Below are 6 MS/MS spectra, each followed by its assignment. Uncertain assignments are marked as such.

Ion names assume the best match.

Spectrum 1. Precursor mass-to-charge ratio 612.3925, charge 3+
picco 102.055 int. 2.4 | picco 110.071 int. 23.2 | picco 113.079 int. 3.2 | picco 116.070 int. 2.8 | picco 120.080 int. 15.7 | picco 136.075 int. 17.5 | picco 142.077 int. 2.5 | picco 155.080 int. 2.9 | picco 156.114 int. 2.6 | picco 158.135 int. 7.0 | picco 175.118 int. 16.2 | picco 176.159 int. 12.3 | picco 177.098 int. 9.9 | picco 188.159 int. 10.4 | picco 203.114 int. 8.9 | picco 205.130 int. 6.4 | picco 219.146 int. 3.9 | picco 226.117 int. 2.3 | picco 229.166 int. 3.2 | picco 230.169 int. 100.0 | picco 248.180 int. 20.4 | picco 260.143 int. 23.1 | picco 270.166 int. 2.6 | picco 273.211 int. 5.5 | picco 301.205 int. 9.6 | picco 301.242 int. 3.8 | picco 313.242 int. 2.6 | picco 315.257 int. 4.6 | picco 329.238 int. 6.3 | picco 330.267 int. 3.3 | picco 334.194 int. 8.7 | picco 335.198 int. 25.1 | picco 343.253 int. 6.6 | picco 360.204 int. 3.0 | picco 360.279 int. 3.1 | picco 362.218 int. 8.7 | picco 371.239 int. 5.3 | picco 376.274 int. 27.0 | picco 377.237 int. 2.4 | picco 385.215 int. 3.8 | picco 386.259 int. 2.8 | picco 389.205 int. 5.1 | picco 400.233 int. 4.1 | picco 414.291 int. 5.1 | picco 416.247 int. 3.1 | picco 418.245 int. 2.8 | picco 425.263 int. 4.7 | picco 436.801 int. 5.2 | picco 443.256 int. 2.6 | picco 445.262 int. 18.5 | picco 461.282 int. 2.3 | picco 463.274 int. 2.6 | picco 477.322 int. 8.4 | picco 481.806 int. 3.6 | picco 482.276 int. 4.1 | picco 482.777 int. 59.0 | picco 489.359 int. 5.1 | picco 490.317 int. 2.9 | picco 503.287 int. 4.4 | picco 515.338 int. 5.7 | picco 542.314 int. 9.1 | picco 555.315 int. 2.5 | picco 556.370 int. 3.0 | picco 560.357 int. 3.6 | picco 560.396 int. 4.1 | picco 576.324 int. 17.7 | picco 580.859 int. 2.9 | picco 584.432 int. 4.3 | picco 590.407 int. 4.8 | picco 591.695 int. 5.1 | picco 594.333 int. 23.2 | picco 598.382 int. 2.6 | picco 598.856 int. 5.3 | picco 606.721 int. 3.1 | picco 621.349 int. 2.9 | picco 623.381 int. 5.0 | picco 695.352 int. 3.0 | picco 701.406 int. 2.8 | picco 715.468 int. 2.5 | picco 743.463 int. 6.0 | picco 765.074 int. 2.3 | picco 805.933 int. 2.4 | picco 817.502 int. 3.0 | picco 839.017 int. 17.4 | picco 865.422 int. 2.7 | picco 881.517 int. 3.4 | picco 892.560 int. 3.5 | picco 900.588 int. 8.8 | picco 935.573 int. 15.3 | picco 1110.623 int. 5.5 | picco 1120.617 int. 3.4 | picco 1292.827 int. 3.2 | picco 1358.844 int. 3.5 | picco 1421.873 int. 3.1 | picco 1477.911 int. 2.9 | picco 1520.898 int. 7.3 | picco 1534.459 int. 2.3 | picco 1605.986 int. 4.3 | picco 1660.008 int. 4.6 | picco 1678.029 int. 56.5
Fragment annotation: Imm-E at 102.055, Imm-F at 120.080, whole tag at 230.169, a1 at 273.211, b1 at 301.205, y1 at 376.274, b2 at 414.291, y2 at 477.322, b5-H2O++ at 490.317, a3 at 515.338, y3 at 590.407, prec-NH3+++ at 606.721, b7++ at 623.381, b4 at 900.588, y6 at 935.573, y7 at 1292.827, b8 at 1358.844, y8 at 1421.873
Top candidate: [+229.1629]-ALEK[+229.1629]PTFLTK[+229.1629] (80%)

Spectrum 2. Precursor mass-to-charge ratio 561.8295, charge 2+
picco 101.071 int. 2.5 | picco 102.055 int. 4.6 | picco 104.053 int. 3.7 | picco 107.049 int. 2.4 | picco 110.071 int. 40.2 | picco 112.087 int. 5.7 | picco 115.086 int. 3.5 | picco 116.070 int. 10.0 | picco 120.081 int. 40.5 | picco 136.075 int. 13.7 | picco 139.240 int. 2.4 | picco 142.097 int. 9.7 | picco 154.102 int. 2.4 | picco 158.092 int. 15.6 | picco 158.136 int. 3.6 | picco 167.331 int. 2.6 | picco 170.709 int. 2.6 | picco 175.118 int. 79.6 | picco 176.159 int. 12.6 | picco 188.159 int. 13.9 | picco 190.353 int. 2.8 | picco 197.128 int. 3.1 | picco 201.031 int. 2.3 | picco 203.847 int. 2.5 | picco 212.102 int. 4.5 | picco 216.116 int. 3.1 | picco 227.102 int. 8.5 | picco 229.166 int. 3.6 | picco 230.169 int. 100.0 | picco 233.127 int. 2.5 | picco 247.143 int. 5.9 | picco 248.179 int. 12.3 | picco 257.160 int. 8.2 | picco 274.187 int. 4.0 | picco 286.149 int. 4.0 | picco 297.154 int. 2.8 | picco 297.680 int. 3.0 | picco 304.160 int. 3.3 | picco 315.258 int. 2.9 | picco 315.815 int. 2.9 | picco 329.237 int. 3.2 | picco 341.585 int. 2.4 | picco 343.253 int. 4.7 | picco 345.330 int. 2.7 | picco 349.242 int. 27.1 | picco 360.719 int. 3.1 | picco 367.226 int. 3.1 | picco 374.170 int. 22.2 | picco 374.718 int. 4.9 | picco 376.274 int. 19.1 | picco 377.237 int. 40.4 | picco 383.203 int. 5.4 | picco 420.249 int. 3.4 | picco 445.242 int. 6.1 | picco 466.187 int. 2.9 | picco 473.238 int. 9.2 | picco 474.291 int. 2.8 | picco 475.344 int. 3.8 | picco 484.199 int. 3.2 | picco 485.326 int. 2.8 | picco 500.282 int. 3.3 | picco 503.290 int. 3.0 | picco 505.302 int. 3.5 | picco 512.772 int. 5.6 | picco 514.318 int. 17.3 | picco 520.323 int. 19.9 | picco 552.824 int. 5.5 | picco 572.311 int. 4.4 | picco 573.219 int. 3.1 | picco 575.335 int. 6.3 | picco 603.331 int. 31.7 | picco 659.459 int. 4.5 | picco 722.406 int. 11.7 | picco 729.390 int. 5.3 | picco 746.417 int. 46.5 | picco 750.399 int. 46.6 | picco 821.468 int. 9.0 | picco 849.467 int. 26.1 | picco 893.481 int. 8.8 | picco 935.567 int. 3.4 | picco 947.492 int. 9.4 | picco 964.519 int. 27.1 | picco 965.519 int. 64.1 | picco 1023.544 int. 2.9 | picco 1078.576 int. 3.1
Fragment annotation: Imm-E at 102.055, Imm-R-NH3 at 112.087, Imm-F at 120.081, y1-NH3 at 158.092, y1 at 175.118, int. PE at 227.102, whole tag at 230.169, int. FV at 247.143, y2-NH3 at 257.160, y2 at 274.187, a1 at 349.242, int. PEF at 374.170, b1 at 377.237, int. PEFV at 473.238, b2 at 474.291, y4 at 520.323, prec-H2O++ at 552.824, a3 at 575.335, b3 at 603.331, a4 at 722.406, y6-NH3 at 729.390, y6 at 746.417, b4 at 750.399, a5 at 821.468, b5 at 849.467
Top candidate: [+229.1629]-FPEFVVR (85%)
Theoretical neutral mass: 1121.6436 Da
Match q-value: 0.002

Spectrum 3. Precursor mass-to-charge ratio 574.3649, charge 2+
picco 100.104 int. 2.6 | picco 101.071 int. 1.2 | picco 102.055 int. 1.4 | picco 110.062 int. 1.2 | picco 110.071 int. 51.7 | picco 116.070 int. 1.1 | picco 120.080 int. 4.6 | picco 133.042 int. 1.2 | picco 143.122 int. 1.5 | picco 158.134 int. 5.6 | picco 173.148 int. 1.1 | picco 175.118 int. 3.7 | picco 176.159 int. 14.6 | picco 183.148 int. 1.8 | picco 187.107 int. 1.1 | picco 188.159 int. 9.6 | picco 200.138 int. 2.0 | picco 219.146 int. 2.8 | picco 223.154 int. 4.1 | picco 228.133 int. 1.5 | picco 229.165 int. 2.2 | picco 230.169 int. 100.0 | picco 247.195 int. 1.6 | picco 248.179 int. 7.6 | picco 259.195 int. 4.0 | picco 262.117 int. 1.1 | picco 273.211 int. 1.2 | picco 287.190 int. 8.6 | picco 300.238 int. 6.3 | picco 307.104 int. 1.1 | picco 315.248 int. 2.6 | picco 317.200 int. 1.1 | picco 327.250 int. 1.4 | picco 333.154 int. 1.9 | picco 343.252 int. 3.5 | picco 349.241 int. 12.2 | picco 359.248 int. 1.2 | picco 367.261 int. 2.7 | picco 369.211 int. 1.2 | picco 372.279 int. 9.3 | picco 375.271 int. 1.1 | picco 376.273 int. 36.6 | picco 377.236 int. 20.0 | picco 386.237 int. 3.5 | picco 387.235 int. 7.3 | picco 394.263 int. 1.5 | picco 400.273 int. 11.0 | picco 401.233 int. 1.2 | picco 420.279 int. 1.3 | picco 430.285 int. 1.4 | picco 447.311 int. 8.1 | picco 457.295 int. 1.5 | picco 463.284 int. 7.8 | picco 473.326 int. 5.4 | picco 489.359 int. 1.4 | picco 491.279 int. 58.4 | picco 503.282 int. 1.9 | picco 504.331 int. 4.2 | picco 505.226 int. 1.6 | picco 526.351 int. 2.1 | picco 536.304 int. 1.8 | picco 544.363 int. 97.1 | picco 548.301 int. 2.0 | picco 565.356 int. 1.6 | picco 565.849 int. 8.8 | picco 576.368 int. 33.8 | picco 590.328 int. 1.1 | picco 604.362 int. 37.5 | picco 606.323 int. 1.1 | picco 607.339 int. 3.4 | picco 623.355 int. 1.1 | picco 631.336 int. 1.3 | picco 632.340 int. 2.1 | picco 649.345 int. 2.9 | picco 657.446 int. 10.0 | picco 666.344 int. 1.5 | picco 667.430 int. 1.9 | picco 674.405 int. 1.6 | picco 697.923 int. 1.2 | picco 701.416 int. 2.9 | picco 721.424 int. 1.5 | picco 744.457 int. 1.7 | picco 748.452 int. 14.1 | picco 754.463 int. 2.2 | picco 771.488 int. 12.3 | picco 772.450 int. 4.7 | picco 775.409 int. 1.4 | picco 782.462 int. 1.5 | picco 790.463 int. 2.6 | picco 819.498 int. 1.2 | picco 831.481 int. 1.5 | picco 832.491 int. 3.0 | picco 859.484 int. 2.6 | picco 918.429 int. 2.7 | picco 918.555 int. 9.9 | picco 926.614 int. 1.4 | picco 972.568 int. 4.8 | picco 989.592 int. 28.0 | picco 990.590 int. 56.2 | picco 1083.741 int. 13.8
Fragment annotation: Imm-F at 120.080, whole tag at 230.169, a1 at 259.195, b1 at 287.190, y1-NH3 at 359.248, a2 at 372.279, y1 at 376.273, b2 at 400.273, y2-NH3 at 430.285, y2 at 447.311, y3 at 504.331, prec-H2O++ at 565.356, prec-NH3++ at 565.849, b5 at 701.416, a6 at 744.457, y5 at 748.452, b6 at 772.450
Top candidate: [+229.1629]-GLPFGAK[+229.1629] (35%)

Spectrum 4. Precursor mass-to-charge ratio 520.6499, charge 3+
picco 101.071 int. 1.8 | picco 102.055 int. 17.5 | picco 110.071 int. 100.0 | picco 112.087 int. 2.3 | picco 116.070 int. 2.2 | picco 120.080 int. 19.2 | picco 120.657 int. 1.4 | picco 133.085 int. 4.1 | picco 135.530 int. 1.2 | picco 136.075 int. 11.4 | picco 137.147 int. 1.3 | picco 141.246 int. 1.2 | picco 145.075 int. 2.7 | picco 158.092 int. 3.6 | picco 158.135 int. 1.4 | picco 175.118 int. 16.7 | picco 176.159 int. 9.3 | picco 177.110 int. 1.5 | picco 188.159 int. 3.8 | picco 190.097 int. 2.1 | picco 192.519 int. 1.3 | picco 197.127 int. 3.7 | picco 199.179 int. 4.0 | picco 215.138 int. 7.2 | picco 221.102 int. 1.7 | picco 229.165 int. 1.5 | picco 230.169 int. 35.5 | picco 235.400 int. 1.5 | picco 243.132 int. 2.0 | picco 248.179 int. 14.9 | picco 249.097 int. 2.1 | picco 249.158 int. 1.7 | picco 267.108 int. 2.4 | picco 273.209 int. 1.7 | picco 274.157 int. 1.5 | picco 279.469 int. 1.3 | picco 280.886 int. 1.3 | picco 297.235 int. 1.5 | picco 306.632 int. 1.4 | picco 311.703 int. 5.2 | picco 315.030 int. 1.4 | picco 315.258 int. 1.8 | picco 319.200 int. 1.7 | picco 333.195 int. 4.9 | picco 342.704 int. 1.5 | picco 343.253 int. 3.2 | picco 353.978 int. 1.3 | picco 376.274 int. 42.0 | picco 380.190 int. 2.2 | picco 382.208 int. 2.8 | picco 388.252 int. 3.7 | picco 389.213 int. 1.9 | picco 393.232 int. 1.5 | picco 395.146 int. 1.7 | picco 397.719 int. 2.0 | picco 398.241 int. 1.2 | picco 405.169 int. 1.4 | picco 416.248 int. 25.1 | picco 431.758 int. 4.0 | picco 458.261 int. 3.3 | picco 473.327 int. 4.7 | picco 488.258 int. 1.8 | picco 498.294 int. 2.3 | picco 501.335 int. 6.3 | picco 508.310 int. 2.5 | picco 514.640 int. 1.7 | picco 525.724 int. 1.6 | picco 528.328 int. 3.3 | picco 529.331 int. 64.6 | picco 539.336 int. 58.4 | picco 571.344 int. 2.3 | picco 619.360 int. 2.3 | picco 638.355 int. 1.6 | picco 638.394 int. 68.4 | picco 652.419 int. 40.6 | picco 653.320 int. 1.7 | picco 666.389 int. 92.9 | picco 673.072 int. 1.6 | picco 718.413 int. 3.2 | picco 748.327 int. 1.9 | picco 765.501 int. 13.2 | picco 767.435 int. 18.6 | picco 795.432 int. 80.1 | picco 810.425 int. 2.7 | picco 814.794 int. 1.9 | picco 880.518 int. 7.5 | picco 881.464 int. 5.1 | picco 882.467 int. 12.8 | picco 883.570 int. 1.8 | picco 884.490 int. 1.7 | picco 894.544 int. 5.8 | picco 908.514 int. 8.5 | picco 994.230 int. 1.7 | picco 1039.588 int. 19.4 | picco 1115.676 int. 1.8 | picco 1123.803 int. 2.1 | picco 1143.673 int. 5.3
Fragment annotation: Imm-E at 102.055, Imm-H at 110.071, Imm-Y at 136.075, int. EI-CO at 215.138, whole tag at 230.169, int. EI at 243.132, int. HE-H2O at 249.097, int. HE at 267.108, y1 at 376.274, int. LHE at 380.190, a1 at 388.252, b4-H2O++ at 389.213, b1 at 416.248, a2 at 501.335, prec-H2O+++ at 514.640, b2 at 529.331, y2 at 539.336, a3 at 638.394, y3 at 652.419, b3 at 666.389, y4 at 765.501, a4 at 767.435, b4 at 795.432, a5 at 880.518, y5 at 894.544, b5 at 908.514
Top candidate: [+229.1629]-WLHEILYK[+229.1629] (95%)
Theoretical neutral mass: 1558.9277 Da
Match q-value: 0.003

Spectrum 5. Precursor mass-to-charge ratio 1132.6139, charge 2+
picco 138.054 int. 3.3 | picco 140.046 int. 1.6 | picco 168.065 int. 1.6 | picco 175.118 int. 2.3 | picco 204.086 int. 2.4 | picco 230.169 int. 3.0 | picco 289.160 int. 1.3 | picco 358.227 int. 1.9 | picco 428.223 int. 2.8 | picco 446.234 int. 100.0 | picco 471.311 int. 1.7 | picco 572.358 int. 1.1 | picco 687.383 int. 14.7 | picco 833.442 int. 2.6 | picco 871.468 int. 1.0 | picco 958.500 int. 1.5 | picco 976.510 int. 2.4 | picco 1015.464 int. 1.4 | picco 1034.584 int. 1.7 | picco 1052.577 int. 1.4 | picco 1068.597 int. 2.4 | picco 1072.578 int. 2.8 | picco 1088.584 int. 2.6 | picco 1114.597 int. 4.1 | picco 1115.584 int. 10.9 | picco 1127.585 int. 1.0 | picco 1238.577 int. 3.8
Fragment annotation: none
Top candidate: unknown

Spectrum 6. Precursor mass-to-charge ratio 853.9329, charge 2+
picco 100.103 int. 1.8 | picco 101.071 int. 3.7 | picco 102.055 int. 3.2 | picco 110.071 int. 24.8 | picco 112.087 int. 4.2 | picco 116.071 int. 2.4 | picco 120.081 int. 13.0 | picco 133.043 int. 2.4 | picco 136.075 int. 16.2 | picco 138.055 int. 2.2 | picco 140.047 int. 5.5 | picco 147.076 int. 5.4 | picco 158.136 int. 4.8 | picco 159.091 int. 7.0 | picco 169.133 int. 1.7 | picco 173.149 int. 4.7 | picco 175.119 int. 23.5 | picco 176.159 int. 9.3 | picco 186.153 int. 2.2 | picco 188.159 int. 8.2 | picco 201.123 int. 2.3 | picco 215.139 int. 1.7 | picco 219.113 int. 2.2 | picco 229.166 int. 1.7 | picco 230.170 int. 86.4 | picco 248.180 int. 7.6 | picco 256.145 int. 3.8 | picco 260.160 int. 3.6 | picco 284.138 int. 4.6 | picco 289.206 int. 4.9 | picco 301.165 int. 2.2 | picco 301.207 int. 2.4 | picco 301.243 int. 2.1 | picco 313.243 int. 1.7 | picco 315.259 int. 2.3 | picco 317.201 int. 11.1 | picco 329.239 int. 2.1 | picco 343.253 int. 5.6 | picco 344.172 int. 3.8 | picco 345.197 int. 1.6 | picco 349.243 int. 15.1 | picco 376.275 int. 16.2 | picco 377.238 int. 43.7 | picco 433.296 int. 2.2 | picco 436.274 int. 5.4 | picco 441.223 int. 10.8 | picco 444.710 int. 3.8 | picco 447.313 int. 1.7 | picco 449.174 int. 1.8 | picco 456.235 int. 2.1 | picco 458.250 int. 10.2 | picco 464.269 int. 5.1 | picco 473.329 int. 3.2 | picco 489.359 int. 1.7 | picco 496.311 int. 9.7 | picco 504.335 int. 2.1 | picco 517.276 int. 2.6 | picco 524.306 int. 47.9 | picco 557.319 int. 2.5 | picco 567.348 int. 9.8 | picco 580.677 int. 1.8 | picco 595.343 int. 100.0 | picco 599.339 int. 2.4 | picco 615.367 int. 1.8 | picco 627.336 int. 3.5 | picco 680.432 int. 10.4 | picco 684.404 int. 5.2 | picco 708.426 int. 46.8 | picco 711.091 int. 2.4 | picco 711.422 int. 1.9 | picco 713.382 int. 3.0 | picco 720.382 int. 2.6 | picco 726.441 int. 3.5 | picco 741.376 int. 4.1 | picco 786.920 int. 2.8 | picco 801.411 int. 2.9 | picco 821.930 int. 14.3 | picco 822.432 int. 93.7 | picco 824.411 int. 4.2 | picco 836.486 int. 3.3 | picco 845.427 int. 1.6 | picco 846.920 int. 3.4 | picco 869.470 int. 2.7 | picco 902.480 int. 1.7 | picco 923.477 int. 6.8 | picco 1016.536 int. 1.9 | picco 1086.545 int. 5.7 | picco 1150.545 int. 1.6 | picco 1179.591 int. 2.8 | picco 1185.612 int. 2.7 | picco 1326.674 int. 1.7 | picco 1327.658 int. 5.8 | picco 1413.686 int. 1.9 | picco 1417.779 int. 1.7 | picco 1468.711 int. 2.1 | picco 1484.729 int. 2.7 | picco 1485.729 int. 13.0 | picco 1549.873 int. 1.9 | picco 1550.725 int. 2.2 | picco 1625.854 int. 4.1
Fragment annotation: Imm-R-NH3 at 112.087, Imm-F at 120.081, Imm-Y at 136.075, Imm-W at 159.091, y1 at 175.119, whole tag at 230.170, a1 at 289.206, b1 at 317.201, y2-NH3 at 344.172, a2 at 436.274, y3-NH3 at 441.223, y3 at 458.250, b2 at 464.269, y4 at 557.319, a3 at 599.339, b3 at 627.336, a4 at 713.382, y5 at 720.382, b4 at 741.376, prec-CH4SO++ at 821.930, b5-CH4SO at 824.411, b6-CH4SO at 923.477, y8-CH4SO at 1016.536, b7-CH4SO at 1086.545, b7 at 1150.545, y9-CH4SO at 1179.591, b8-CH4SO at 1185.612
Top candidate: [+229.1629]-SFYNM[+15.9949]VYVPWR (90%)
Theoretical neutral mass: 1705.8489 Da
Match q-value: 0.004

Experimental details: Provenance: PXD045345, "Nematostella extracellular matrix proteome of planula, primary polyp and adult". The sample material stems from Nematostella vectensis. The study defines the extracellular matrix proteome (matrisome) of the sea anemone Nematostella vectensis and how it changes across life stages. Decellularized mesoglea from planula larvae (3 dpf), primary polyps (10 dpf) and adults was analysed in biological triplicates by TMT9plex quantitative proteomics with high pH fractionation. Digestion enzyme: trypsin. The spectra were recorded on Q Exactive.